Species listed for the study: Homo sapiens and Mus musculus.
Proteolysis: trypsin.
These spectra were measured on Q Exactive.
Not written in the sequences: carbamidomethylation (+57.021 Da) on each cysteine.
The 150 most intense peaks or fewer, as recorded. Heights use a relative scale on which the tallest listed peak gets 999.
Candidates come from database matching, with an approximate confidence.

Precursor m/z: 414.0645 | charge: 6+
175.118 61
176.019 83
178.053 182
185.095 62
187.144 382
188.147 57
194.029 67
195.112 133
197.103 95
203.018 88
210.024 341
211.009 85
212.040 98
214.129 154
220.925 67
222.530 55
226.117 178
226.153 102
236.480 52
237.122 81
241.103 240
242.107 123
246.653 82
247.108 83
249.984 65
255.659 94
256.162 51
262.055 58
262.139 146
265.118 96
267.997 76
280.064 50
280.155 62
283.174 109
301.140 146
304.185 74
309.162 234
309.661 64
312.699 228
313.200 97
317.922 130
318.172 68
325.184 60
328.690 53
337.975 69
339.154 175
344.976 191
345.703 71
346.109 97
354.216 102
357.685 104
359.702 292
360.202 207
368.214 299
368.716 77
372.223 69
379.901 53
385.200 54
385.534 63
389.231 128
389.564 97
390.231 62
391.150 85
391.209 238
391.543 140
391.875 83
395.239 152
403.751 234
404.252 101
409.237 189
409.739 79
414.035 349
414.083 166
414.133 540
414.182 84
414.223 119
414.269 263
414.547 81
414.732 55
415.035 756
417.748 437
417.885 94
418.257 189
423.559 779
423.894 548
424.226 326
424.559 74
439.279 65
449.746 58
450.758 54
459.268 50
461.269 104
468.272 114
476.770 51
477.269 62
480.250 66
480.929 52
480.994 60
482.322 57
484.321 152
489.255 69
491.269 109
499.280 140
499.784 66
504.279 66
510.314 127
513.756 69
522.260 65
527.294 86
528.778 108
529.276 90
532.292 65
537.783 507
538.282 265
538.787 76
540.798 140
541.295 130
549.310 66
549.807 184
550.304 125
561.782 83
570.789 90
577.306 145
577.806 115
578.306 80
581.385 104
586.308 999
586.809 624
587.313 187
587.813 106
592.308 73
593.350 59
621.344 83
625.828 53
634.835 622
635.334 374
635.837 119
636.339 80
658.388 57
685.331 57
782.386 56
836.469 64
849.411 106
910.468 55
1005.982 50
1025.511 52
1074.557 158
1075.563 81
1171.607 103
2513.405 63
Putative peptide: GRPKAPQVYTIPPPKEQMAKDK [confident]
Formula: C111H183N31O31S | Intensity explained: 54% | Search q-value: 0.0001 | Observed mass: 2478.343 Da | Residues whose order the peaks leave open: G1-R2, P3-K4, E16-Q17, A19-K20, D21-K22
Fragment ions:
ion	m/z
y2	262.139
y4	461.269
y5	592.308
y7	849.411
y8++	489.255
y9	1074.557
y9++	537.783
y10	1171.607
y10++	586.308
y10+++	391.209
y11++	634.835
y11+++	423.559
b2	214.129
b4	439.279
b5	510.314
b5++	255.659
b6++	304.185
b7++	368.214
b8++	417.748
b9++	499.280
b10++	549.807
y3-H2O	372.223
y8-H2O++	480.250
y9-H2O++	528.778
y10-H2O++	577.306
y11-H2O++	625.828
b2-NH3	197.103
b5-H2O++	246.653
b7-NH3++	359.702
b8-NH3++	409.237
b10-H2O++	540.798
PP internal	195.112
PQ internal	226.117
PK internal	226.153
YT-CO internal	237.122
YT-H2O internal	247.108
YT internal	265.118
PQV internal	325.184
VYTI internal	477.269
PKEQMA internal	685.331
b5++ iso1	256.162
b7-NH3++ iso1	360.202
b7++ iso1	368.716
y10+++ iso1	391.543
y10+++ iso2	391.875
b8-NH3++ iso1	409.739
y11+++ iso1	423.894
y11+++ iso2	424.226
y11+++ iso3	424.559
b9++ iso1	499.784
y9-H2O++ iso1	529.276
y9++ iso1	538.282
y9++ iso2	538.787
b10-H2O++ iso1	541.295
b10++ iso1	550.304
y10-H2O++ iso1	577.806
y10-H2O++ iso2	578.306
y10++ iso1	586.809
y10++ iso2	587.313
y10++ iso3	587.813
y11++ iso1	635.334
y11++ iso2	635.837
y11++ iso3	636.339
y9 iso1	1075.563